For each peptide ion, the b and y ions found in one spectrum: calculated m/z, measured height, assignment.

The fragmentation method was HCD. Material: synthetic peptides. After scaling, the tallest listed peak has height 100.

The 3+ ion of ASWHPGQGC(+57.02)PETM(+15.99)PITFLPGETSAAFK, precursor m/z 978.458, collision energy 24
147.113 1 y1
294.181 8 y2
365.218 2 y3
454.230 10 y9^2+
482.215 4 b4
510.772 2 y10^2+
604.251 3 b11^2+
624.335 3 y6
654.775 6 b12^2+
728.293 16 b13^2+
739.898 15 y14^2+
753.378 1 y7
764.347 3 b7
776.819 3 b14^2+
810.399 3 y8
813.416 4 y15^2+
833.361 8 b15^2+
883.885 8 b16^2+
907.452 100 y9
976.987 3 y18^2+
981.400 11 b9
1013.961 6 b18^2+
1020.536 17 y10
1167.604 20 y11
1207.495 5 b11
1226.580 1 y23^2+
1268.652 31 y12
1308.543 4 b12
1381.736 2 y13
1455.578 22 b13
1478.789 18 y14

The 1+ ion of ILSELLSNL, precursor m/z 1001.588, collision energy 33
227.175 40 b2
246.145 6 y2
314.207 16 b3
333.177 6 y3
443.250 100 b4
446.261 2 y4
556.334 32 b5
559.345 1 y5
669.418 5 b6
756.450 1 b7
870.493 1 b8

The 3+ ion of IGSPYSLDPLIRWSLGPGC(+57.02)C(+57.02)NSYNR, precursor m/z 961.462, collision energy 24
171.113 7 b2
175.119 3 y1
258.145 12 b3
355.198 2 b4
518.261 6 b5
539.257 2 y4
564.221 11 y9^2+
592.732 15 y10^2+
605.293 7 b6
649.274 5 y11^2+
653.300 1 y5
692.790 1 y12^2+
718.377 4 b7
749.906 2 b13^2+
793.422 3 b14^2+
813.331 2 y6
833.404 11 b8
849.964 3 b15^2+
863.880 14 y14^2+
920.422 5 y15^2+
973.361 1 y7
976.965 2 y16^2+
1025.491 100 y17^2+
1035.527 1 b19^2+
1083.004 48 y18^2+
1127.436 8 y9
1139.546 25 y19^2+
1156.625 1 b11
1172.564 1 b21^2+
1183.062 50 y20^2+
1264.594 17 y21^2+
1297.541 2 y11
1313.120 24 y22^2+
1356.636 4 y23^2+
1384.573 2 y12
1385.147 11 y24^2+
1755.943 2 b16

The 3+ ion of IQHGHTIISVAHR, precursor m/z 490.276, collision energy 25
175.119 12 y1
242.150 20 b2
285.161 9 y5^2+
312.178 5 y2
337.672 21 b6^2+
341.703 7 y6^2+
383.215 24 y3
394.214 38 b7^2+
450.756 28 b8^2+
482.283 13 y4
494.272 9 b9^2+
517.299 5 y9^2+
545.809 9 y10^2+
569.315 55 y5
573.289 5 b5
614.339 100 y11^2+
674.337 7 b6
682.399 48 y6
787.421 12 b7
795.484 8 y7

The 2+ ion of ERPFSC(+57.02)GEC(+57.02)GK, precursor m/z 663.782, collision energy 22
147.113 17 y1
204.134 19 y2
286.151 46 b2
364.165 32 y3
521.210 10 y9^2+
599.261 100 y10^2+
963.399 32 b8
1041.413 52 y9
1123.430 17 b9

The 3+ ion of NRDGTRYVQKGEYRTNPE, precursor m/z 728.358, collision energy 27
148.060 7 y1
245.113 55 y2
271.151 18 b2
350.678 13 b6^2+
386.178 29 b3
432.210 7 b7^2+
481.744 8 b8^2+
545.773 7 b9^2+
609.821 22 b10^2+
702.853 100 b12^2+
779.368 65 y6
862.435 6 b14^2+
899.448 55 y15^2+
956.961 47 y16^2+
965.432 24 y8
1093.527 13 y9

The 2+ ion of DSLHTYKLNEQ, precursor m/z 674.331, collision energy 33
147.076 100 y1
203.066 29 b2
276.119 22 y2
316.150 2 b3
390.162 22 y3
423.211 3 b7^2+
453.209 79 b4
479.753 9 b8^2+
503.246 13 y4
516.759 93 y8^2+
536.775 12 b9^2+
554.257 66 b5
573.301 9 y9^2+
601.296 26 b10^2+
616.817 8 y10^2+
631.341 33 y5
717.320 36 b6
794.404 37 y6
845.415 17 b7
895.452 50 y7
958.499 16 b8
1032.511 24 y8
1072.542 14 b9
1201.585 6 b10